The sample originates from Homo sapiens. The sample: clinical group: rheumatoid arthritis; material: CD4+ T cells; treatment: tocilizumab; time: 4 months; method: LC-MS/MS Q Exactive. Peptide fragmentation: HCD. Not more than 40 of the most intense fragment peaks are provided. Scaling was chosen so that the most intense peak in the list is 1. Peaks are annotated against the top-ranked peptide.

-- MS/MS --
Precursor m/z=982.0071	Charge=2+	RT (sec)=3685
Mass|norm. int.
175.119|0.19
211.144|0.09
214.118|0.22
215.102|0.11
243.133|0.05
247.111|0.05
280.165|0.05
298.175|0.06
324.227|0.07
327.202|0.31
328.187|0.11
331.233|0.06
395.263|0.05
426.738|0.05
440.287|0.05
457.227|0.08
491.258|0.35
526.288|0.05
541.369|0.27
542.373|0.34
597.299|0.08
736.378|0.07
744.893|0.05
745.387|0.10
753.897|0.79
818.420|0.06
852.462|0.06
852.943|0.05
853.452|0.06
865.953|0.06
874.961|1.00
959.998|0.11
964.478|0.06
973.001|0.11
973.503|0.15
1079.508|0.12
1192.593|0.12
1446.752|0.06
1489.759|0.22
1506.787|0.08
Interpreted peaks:
175.119,y1
597.299,y5
852.462,y7
491.258,y8²⁺
1506.787,y13
753.897,y13²⁺
818.420,y14²⁺
874.961,y15²⁺
215.102,b2
328.187,b3
457.227,b4
964.478,y8-NH3
1079.508,y9-NH3
1489.759,y13-NH3
744.893,y13-H2O²⁺
745.387,y13-NH3²⁺
865.953,y15-H2O²⁺
973.001,precursor-H2O²⁺
973.503,precursor-NH3²⁺
243.133,int. LE
280.165,int. PTV-H2O
298.175,int. PTV
526.288,int. PTVID
Assignment: VDLEPTVIDEVRTGTYR (confidence 90%)
Mods: none
Elemental formula: C85H139N23O30
Precursor mass error: -3.1 ppm
Matched intensity: 66%
Neutral mass: 1962.000 Da
Order taken from the database: V1-D2, P5-D9, V11-R12, T13-Y16